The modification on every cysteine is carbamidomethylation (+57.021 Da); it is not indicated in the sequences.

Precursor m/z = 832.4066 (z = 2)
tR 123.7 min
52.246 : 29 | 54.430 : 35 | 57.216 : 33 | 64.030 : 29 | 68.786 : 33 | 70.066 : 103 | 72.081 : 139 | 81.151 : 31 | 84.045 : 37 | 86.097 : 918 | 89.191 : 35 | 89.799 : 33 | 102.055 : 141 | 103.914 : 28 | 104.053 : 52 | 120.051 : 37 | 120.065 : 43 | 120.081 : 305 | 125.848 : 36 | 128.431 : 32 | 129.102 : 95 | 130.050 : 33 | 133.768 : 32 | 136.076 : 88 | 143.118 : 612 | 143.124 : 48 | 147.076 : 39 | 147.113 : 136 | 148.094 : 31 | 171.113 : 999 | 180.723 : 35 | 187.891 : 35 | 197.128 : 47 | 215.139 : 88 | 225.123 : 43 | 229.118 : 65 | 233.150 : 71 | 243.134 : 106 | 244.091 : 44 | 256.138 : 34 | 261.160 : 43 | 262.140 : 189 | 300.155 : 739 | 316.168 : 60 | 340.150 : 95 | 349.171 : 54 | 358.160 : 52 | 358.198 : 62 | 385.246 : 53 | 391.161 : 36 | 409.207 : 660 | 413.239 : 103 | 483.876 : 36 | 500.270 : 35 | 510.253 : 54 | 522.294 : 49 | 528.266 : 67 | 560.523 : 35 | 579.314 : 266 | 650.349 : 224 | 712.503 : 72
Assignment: GLELDEDEIAGIFDK
Confidence: high
Elemental formula: C73H114N16O28
Explained intensity: 79%
Bond coverage: 10 of 14
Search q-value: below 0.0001
From protein: 6-phosphogluconate dehydrogenase, decarboxylating (CNAG_07561, J9VI11)
Protein's organism: Cryptococcus neoformans
Residues whose order the peaks leave open: G1-L2, E6-I9
Annotated peaks: 147.113 -> y1, 262.140 -> y2, 409.207 -> y3, 522.294 -> y4, 579.314 -> y5, 650.349 -> y6, 171.113 -> b2, 300.155 -> b3, 413.239 -> b4, 528.266 -> b5, 129.102 -> y1-H2O, 510.253 -> b5-H2O, 143.118 -> a2, 385.246 -> a4, 500.270 -> a5, 215.139 -> internal LE-CO, 225.123 -> internal LE-H2O, 229.118 -> internal LD, 243.134 -> internal LE, 261.160 -> internal IF, 340.150 -> internal ELD-H2O, 358.160 -> internal ELD, 84.045 -> immonium E-H2O, 86.097 -> immonium L/I, 102.055 -> immonium E, 120.081 -> immonium F

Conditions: The biological material was derived from Cryptococcus neoformans VNI. The sample: strain: clinical isolate 2807 (VNI); material: cytoplasmic protein extract of yeast cells; medium: minimal medium. Digestion enzyme: trypsin. The spectra were recorded on Q Exactive HF.